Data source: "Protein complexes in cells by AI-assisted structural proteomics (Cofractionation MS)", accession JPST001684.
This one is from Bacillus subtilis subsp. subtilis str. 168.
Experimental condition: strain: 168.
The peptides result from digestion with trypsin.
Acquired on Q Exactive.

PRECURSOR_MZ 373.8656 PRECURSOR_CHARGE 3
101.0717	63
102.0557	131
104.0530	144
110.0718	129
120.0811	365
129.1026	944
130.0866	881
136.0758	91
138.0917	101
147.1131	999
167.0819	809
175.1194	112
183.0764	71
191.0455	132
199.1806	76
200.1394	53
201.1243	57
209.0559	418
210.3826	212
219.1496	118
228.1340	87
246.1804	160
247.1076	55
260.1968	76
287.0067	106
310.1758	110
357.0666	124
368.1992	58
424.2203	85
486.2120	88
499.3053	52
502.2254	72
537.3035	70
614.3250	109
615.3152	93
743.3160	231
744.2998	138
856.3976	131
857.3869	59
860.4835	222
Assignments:
y1	147.11
y1-18	129.10
y1-17	130.09
b6-18	743.32
y7	860.48
y2	246.18
immonium M	104.05
b6-17	744.30
immonium E	102.06
b7-18	856.40
b4-17	486.21
internal-SREE	502.23
a1	101.07
b7-17	857.39
Sequence: QMSREELVK
How sure: 0.90
Modifications: none | Formula: C46H82N14O16S | Theoretical neutral mass: 1118.5754 Da | Error: -0.4 ppm | Source protein: Aminopeptidase AmpS (ampS, P39762) | Protein positions: 361-369 | Measured neutral mass: 1118.575 Da